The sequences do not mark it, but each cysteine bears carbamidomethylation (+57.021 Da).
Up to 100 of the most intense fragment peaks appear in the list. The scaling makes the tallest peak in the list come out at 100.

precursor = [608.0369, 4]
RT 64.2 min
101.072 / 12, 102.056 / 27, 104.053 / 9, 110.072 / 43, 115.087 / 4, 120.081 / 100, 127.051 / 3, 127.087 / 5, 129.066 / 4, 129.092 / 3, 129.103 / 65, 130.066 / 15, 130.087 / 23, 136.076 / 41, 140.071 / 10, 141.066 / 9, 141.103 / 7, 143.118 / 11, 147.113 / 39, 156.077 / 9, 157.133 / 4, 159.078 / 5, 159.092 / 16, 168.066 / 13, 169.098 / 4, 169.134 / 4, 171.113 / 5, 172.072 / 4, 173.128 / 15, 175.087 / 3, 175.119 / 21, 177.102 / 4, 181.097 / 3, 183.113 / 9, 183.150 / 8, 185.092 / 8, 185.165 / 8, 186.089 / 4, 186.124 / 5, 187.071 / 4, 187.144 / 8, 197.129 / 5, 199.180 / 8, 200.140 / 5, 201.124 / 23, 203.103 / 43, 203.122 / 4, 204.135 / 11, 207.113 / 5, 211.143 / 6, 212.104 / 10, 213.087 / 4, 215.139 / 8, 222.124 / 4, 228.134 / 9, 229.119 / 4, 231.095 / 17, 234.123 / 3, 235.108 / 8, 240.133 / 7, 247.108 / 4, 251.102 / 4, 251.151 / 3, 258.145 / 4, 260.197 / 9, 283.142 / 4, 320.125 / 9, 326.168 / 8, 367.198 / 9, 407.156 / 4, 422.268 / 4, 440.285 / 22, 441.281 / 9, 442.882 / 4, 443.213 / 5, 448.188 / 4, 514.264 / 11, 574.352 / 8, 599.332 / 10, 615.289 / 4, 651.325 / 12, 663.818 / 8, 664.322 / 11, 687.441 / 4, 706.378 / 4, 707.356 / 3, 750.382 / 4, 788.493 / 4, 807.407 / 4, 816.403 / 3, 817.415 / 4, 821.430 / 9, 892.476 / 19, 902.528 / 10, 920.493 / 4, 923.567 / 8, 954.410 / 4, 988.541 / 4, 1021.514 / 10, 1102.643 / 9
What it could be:
1. TEGNEQMKVENFEAAVHFYGK with an M+1 precursor, 0.90
Monoisotopic mass: 2427.1165 Da
Share of listed intensity explained: 49%
Protein match: Small glutamine-rich tetratricopeptide repeat-containing protein alpha (SGTA, O43765)
Organism: Homo sapiens
Precursor neutral mass: 2428.118 Da (M+1 peak)
Ion assignments:
- 147.11: y1+
- 204.14: y2+
- 367.20: y3+
- 514.26: y4+
- 651.33: y5+
- 326.17: y5++
- 750.38: y6+
- 821.43: y7+
- 892.48: y8+
- 1021.51: y9+
- 231.10: b2+
- 129.10: y1-H2O+
- 130.09: y1-NH3+
- 186.12: y2-H2O+
- 213.09: b2-H2O+
- 203.10: a2+
- 101.07: Q immonium
- 102.06: E immonium
- 104.05: M immonium
- 110.07: H immonium
- 120.08: F immonium
- 136.08: Y immonium

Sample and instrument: Species of origin: Homo sapiens. Sample details: material: liver tissue; method: LC-MS/MS, Q Exactive HF. Digestion: trypsin. Fragmentation method: HCD.